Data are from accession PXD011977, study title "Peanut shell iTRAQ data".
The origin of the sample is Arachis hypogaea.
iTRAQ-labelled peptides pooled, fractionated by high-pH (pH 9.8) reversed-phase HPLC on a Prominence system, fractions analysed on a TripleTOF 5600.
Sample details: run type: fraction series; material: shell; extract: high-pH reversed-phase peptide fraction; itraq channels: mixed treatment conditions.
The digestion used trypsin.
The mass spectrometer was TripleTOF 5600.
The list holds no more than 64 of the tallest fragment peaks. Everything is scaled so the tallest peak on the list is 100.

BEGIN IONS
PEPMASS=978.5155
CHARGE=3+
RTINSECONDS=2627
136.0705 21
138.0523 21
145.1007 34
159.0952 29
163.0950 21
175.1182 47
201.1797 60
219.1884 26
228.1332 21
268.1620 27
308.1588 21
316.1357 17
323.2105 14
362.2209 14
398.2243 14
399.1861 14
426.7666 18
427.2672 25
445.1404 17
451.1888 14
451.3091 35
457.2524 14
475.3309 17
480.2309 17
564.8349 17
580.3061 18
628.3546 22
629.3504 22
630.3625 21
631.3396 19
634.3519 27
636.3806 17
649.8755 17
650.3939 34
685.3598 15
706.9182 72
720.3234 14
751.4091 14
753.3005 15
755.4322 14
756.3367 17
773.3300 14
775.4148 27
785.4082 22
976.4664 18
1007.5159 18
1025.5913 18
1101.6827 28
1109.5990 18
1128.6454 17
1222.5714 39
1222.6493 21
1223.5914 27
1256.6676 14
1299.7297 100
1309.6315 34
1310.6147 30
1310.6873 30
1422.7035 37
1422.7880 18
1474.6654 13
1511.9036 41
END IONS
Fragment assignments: y1 at 175.1182 | b2++ at 426.7666 | b7++ at 706.9182 | y7 at 775.4148 | y19-NH3++ at 976.4664 | y9 at 1007.5159 | y12 at 1222.5714 | b6 at 1299.7297 | y13 at 1309.6315 | y14 at 1422.7035 | b8 at 1511.9036
Best match: (itraq8)-K(itraq8)DLYGNIVLSGGTTMFPGIADR
Conf.: 90%
Other candidates: none found
Calculated monoisotopic mass: 2932.5942 Da
Mass error: -23.7 ppm
Intensity explained: 30%
Cleavages seen: 9 of 21